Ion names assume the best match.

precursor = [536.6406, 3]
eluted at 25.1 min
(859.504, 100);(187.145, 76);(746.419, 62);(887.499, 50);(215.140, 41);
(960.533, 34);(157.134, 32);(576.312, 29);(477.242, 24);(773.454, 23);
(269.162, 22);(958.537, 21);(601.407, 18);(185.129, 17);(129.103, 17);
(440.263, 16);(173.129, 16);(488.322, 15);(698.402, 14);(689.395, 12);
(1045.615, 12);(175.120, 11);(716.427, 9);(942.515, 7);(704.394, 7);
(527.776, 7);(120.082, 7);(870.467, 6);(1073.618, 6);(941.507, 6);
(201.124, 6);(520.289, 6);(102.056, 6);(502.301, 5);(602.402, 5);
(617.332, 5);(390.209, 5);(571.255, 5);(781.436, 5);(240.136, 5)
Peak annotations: 175.120 = y1, 781.436 = y6, 704.394 = y11^2, 201.124 = b2, 173.129 = a2, 102.056 = E immonium
ID: SIEKQLQELNHLR - probable
Chemical formula: C69H118N22O22
Calculated monoisotopic mass: 1606.8791 Da
Mass error: +13.0 ppm
Share of listed intensity explained: 7%
Backbone bonds with an ion: 3 of 12
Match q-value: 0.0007
Protein match: Acetyl-CoA carboxylase (DEACI_2480, A0A8S0WZ59)
Position in protein: 2-14
Organism: Acididesulfobacillus acetoxydans
Measured neutral mass: 1606.900 Da
Another precursor seems to contribute: LANGDLSLLR [z=2] - 185.129 = b2, 488.322 = y4, 601.407 = y5, 716.427 = y6, 773.454 = y7, 887.499 = y8, 958.537 = y9

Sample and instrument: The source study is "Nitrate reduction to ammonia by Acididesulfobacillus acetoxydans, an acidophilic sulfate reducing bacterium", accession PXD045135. The biological material was derived from Acididesulfobacillus acetoxydans. Experimental condition: strain: DSM 29876; material: cells; medium: anoxic basal medium with glycerol and yeast extract; time: mid-exponential phase; treatment: sulfate as electron acceptor (20 mM sulfate). The proteins were cleaved with trypsin. The measurements used Orbitrap Exploris 480 as the mass spectrometer and HCD for fragmentation.